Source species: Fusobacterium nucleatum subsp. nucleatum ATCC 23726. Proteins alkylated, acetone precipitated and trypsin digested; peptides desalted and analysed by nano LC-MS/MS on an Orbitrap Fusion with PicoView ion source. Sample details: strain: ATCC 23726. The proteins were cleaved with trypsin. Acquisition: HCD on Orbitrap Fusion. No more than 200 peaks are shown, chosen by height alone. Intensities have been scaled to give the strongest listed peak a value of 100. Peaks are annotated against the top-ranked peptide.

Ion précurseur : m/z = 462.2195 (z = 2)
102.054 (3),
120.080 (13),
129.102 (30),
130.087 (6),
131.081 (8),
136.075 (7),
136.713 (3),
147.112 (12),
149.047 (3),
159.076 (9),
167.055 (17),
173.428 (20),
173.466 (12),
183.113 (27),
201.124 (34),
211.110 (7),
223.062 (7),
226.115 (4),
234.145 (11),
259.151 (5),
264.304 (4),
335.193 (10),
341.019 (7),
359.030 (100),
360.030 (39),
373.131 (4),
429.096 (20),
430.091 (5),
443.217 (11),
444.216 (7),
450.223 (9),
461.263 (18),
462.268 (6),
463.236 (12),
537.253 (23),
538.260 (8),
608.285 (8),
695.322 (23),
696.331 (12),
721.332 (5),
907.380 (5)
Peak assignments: 147.112 y1 +K, 234.145 y2 +S, 335.193 y3 +T, 450.223 y4 +D, 537.253 y5 +S, 608.285 y6 +A, 695.322 y7 +S, 129.102 y1-H2O, 130.087 y1-NH3, 211.110 b2-H2O, 102.054 a1, 201.124 a2, 538.260 y5 isotope, 696.331 y7 isotope
Candidates, best first:
* EVSASDTSK [99%]
Calculated monoisotopic mass: 922.4244 Da
Bond coverage: 7 of 8
Source protein: Autotransporter beta-domain protein (HMPREF0397_1283, D5RDJ8)
Organism: Fusobacterium nucleatum
Observed mass: 922.424 Da
Order taken from the database: E1-V2